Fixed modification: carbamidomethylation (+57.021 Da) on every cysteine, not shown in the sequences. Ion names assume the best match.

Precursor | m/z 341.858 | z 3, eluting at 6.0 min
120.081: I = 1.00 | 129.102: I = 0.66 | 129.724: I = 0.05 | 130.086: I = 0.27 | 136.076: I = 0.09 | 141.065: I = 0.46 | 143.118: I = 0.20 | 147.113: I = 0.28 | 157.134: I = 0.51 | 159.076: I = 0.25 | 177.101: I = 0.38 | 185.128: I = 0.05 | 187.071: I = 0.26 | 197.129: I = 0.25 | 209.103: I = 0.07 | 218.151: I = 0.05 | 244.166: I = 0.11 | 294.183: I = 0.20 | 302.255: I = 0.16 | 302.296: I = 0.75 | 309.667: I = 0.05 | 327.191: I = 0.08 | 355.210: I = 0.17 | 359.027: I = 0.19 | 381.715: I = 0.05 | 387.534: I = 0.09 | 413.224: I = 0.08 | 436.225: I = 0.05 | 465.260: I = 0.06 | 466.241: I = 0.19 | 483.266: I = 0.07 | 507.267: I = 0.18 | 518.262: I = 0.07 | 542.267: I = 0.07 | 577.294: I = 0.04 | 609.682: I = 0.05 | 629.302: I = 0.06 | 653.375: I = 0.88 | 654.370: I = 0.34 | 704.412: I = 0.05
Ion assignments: [(147.113, "y(1)"), (218.151, "y(2)"), (355.210, "y(3)"), (483.266, "y(4)"), (653.375, "y(6)"), (327.191, "y(6)^2"), (187.071, "b(2)"), (129.102, "y(1)-H2O"), (130.086, "y(1)-NH3"), (465.260, "y(4)-H2O"), (466.241, "y(4)-NH3"), (159.076, "a(2)")]
Ranked matches:
* ADAIGIQHAK (very high, 99%)
PTMs: none | Elemental formula: C44H74N14O14 | Calculated mass: 1022.5509 Da | Explained intensity: 36% | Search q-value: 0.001 | Source protein: Nebulin (NEB, P20929) | Species: Homo sapiens | Order not fixed by the main ion series: A1-D2, A3-I4, G5-I6

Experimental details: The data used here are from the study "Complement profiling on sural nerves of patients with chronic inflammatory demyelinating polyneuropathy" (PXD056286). The sample was sourced from Homo sapiens. Sample details: material: sural nerve. Protein digestion was performed with trypsin. Instrument used: Q Exactive HF. Fragmentation used: HCD.